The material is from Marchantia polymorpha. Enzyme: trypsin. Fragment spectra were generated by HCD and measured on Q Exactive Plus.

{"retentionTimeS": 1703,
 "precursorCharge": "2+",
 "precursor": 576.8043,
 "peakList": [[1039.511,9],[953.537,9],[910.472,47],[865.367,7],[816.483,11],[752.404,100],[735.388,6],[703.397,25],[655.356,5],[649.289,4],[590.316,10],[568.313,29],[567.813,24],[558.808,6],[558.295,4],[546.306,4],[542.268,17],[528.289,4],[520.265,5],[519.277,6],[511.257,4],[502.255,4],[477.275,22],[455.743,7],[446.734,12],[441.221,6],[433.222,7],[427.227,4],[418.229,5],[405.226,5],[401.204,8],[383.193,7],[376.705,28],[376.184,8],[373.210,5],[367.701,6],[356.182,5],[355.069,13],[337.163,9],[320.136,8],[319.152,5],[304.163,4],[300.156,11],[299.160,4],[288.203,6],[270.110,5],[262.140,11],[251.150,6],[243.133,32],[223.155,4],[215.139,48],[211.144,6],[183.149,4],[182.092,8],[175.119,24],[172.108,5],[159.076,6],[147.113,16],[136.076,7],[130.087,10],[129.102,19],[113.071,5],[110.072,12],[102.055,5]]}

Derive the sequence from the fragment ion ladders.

Charge 2+ and m/z 576.8043 put the neutral mass of the precursor at 1151.594 Da.

y ions read from the C-terminal end; the starting point is water plus a proton (19.018):
y1 175.119: +156.101 = R
y2 304.163: +129.044 = E
y3 441.221: +137.058 = H
y4 542.268: +101.047 = T
y5 655.356: +113.088 = L/I
y6 752.404: +97.048 = P
y8 910.472: +158.068 = a gap that fits A + S, or G + T (order open)
y9 1039.511: +129.039 = E
From the last y ion to the whole peptide (MH+): 113.09 = L/I

b-ion series, N-terminus onward, starting at 1.007 (a proton):
b2 243.133: +242.126 = a gap that fits E + L/I, or K + N (order open)
b3 300.156: +57.023 = G
b4 401.204: +101.048 = T

The matched sequence, LEGTPLTHER, has a theoretical mass of 1151.593 Da. The mass differences alone cannot distinguish L from I.

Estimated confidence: 99%
What each peak is: y1 (175.119) | y2 (304.163) | y3 (441.221) | y4 (542.268) | y5 (655.356) | y6 (752.404) | y6++ (376.705) | y7++ (427.227) | y8 (910.472) | y8++ (455.743) | y9 (1039.511) | y9++ (520.265) | b2 (243.133) | b3 (300.156) | b4 (401.204) | y6-NH3 (735.388) | y6-H2O++ (367.701) | y7-H2O++ (418.229) | y8-H2O++ (446.734) | y9-H2O++ (511.257) | b4-H2O (383.193) | a2 (215.139) | a4 (373.210) | internal-GT (159.076) | internal-PL-CO (183.149) | internal-PL (211.144) | immonium E (102.055) | immonium H (110.072)
Looks chimeric with: QAHIIATGVDK (2+), giving y1 (147.113) | y2 (262.140) | b3 (337.163) | y5 (519.277) | y6 (590.316) | y7 (703.397) | y8 (816.483) | y9 (953.537)